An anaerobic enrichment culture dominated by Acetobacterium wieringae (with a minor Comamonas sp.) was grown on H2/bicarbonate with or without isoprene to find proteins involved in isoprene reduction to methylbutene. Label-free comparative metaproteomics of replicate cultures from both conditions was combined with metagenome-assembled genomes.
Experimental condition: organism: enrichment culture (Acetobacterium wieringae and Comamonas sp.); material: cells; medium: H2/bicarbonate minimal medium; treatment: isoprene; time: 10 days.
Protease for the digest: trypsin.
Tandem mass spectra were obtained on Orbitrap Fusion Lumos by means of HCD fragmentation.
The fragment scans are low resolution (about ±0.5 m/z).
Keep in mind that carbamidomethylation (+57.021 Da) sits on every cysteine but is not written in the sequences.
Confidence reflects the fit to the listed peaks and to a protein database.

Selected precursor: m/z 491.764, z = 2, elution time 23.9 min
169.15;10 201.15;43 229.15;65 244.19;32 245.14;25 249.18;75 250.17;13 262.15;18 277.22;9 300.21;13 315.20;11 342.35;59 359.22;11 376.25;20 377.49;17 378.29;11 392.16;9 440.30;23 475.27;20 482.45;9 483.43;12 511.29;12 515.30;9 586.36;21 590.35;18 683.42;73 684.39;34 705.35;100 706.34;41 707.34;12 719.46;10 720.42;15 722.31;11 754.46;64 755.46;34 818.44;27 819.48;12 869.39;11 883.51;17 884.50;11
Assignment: VEAPAAEAPK - 99%
Modified residues: none
Share of listed intensity explained: 54%
Measured neutral mass: 981.513 Da
Order not fixed by the main ion series: A6-E7, P9-K10
Peak annotations:
  201.15 a2
  229.15 b2
  244.19 y2
  300.21 b3
  315.20 y3
  342.35 y7^2
  440.30 a5
  511.29 a6
  515.30 y5
  586.36 y6
  683.42 y7
  684.39 y7 isotope
  754.46 y8
  755.46 y8 isotope
  818.44 b9-H2O
  819.48 b9-H2O isotope
  883.51 y9
  884.50 y9 isotope